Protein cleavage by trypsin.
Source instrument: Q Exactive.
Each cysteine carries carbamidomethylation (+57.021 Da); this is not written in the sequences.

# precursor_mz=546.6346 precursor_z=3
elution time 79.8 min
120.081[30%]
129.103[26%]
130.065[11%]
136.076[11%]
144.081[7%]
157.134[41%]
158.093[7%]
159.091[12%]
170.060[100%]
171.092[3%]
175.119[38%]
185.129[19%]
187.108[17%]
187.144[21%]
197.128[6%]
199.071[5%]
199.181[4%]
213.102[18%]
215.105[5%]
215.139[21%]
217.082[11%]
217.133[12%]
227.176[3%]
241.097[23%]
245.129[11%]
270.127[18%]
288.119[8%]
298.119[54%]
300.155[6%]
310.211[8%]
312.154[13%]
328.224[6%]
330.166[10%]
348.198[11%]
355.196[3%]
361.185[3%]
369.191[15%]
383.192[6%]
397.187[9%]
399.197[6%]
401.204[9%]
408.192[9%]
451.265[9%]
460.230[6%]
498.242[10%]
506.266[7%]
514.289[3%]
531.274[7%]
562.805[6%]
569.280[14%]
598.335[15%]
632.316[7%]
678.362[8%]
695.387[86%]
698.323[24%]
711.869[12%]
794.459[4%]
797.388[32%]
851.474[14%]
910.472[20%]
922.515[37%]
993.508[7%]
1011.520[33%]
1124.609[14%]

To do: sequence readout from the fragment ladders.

The 3+ precursor at m/z 546.6346 corresponds to a neutral mass of 1636.882 Da.

y series | from C-terminus | start H2O + H+ (19.018):
y1 175.119: +156.101 = R
y ion 361.185: +186.066 = maybe W, or A + D, or E + G; order not shown
y ion 498.242: +137.057 = H
y ion 569.280: +71.038 = A
y ion 698.323: +129.043 = E
y ion 797.388: +99.065 = V
y ion 910.472: +113.084 = L/I
y ion 1011.520: +101.048 = T
y ion 1124.609: +113.089 = L/I
Gap from the last y ion to MH+: 513.28 = a gap of unknown composition

b ladder as read from the N-terminus, with a proton (1.007) as the base:
b2 185.129: +184.122 = maybe A + L/I; order not shown
b3 300.155: +115.026 = D
b4 401.204: +101.049 = T
b5 514.289: +113.085 = L/I

Combined: (184.122 Da)DTLLTLVEAH(186.066 Da)R. These steps give only the mass of each gap. Mass does not tell L from I, so L stands for either.

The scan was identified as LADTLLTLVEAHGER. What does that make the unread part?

LA accounts for the 184.122 gap (calc. 184.121).
GE accounts for the 186.066 gap (calc. 186.064).
Its calculated mass is 1636.878 Da, and the precursor gives 1636.882.

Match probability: 0.99
Labelled peaks: a2 = 157.134, y1 = 175.119, y9 = 1011.520, y7 = 797.388, y6 = 698.323, y8 = 910.472, b2 = 185.129, y5 = 569.280, y10 = 1124.609, int(DTL-H2O) = 312.154, y4 = 498.242, int(DTL) = 330.166, b4 = 401.204, int(TLL-H2O) = 310.211, int(ADT) = 288.119, y1-NH3 = 158.093, y9-H2O = 993.508, y9 2+ = 506.266, b4-H2O = 383.192, b3 = 300.155, int(TLL) = 328.224, y10 2+ = 562.805, y7 2+ = 399.197, y3 = 361.185, b5 = 514.289